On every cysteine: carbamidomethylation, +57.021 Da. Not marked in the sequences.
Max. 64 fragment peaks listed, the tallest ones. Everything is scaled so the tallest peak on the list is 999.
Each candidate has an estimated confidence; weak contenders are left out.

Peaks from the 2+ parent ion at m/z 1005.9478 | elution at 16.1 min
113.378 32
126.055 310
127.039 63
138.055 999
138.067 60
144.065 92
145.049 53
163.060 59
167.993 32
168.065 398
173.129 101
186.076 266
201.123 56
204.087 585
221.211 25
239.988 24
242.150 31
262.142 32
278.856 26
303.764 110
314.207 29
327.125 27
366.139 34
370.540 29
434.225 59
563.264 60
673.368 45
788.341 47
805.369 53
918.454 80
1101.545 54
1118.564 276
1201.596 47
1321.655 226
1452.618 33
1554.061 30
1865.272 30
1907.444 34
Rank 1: TVLQN(HexNAc2Hex3)ETADK [good]
Modified residues: an N-glycan of composition HexNAc2Hex3 on N5; Theoretical neutral mass: 2009.8787 Da; Precursor error: +1.1 ppm; Bonds covered: 5 of 9; Protein: Serine protease inhibitor 27A (Spn27A, Q9V3N1); Protein's organism: Drosophila melanogaster; Precursor neutral mass: 2009.881 Da; Order taken from the database: T1-V2, Q4-N5, T7-A8, D9-K10
Assigned peaks:
m/z 138.055: HexNAc fragment
m/z 204.087: HexNAc
m/z 168.065: HexNAc-2H2O
m/z 1118.564: Y0
m/z 186.076: HexNAc-H2O
m/z 1321.655: Y1
m/z 173.129: a2
m/z 144.065: HexNAc fragment
m/z 918.454: y8
m/z 563.264: y5
m/z 434.225: y4
m/z 201.123: b2
m/z 805.369: y7
m/z 788.341: y7-NH3
m/z 366.139: HexHexNAc
m/z 262.142: y2
m/z 242.150: internal-LQ
m/z 314.207: b3

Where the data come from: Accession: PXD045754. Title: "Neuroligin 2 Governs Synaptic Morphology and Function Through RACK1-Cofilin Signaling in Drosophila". Sample organism: Drosophila melanogaster. Sample details: extract: affinity pull-down. Proteins were proteolysed with trypsin. Fragmentation was carried out by HCD, with Q Exactive as the instrument.